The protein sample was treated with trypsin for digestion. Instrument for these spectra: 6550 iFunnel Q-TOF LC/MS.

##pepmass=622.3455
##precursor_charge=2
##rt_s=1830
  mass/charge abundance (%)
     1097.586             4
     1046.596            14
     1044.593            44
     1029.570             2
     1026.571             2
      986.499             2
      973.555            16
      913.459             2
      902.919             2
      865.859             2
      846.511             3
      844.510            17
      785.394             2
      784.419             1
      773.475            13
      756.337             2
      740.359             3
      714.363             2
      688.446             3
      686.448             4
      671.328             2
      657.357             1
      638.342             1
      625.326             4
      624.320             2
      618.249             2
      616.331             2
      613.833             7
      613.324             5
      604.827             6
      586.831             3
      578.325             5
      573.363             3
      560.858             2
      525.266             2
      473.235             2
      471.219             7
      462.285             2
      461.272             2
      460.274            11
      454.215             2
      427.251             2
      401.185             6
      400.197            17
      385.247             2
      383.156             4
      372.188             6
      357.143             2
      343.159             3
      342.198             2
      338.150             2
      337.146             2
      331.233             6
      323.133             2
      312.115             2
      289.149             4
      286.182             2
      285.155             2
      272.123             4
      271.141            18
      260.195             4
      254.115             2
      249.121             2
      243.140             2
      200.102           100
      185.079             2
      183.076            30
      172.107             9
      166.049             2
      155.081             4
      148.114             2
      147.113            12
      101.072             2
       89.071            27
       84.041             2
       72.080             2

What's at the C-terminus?
Lysine, written K.

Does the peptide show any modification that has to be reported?
No reportable modification.

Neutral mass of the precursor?
With 1.00728 as the proton mass, (m/z − 1.00728) × 2 = 1242.676 Da.

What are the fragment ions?
101.072 imm. Q, 147.113 y1, 172.107 a2, 183.076 b2-NH3, 200.102 b2, 254.115 b3-NH3, 260.195 y2, 271.141 b3, 272.123 AEA internal, 331.233 y3, 383.156 b4-NH3, 427.251 LIEA internal, 460.274 y4, 471.219 b5, 573.363 y5, 578.325 y11-NH3^2, 586.831 y11^2, 613.833 p-NH3^2, 671.328 b7, 686.448 y6, 773.475 y7, 784.419 b8, 844.510 y8, 913.459 b9, 973.555 y9, 1026.571 y10-H2O, 1044.593 y10, 1097.586 b11

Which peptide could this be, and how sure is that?
  AQAEASLIEAIK	secure

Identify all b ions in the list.
b2, b3, b5, b7, b8, b9 and b11.

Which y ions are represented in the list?
y1, y2, y3, y4, y5, y6, y7, y8, y9, y10 and y11.

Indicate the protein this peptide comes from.
Uncharacterized protein (MEALZ_1979, G4T312), residues 107 to 118.